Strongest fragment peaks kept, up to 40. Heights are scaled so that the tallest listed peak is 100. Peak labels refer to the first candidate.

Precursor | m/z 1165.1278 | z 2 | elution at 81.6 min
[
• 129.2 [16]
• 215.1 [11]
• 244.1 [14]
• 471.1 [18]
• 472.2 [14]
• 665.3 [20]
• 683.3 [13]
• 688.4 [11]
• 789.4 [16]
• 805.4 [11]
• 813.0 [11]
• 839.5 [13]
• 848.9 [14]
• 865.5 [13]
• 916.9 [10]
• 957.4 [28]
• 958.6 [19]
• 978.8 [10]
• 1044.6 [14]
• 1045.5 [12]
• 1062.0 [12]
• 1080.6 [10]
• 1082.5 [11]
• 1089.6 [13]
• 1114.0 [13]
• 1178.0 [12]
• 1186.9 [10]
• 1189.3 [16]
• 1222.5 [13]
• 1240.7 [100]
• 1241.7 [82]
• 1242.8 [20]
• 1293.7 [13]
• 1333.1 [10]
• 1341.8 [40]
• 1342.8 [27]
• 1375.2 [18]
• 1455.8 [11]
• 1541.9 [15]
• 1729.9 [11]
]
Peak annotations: y6 at 688.4, y7 at 789.4, y9 at 957.4, y10 at 1044.6, y12 at 1240.7, y13 at 1341.8, y15 at 1541.9, y17 at 1729.9, y17^2 at 865.5, b4 at 472.2, b10 at 1089.6, b6-18 at 683.3, y9 iso1 at 958.6, y12 iso1 at 1241.7, y13 iso1 at 1342.8
Assignment: ETLQQTSSLTPVSPATVDLTLK (probable)
Chemical formula: C101H173N25O37; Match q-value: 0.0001; Protein: protein PRRC2C isoform X1 (prrc2c.L, A0A8J0UXG1); Residues whose order the peaks leave open: E1-Q4, T6-S7, S8-L9, P11-V12, P14-A15, V17-K22

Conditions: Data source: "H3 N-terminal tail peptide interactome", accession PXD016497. Organism of origin: Xenopus laevis. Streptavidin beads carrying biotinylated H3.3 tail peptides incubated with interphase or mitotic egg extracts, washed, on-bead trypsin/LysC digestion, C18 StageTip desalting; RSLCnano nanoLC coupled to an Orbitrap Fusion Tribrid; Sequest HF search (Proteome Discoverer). Experimental condition: material: egg extract; extract: biotinylated H3.3 N-terminal tail peptide pull-down, streptavidin beads. For digestion, trypsin was used. The peptide ions were fragmented by HCD. Fragments were measured at unit resolution, so match them within 0.5 m/z.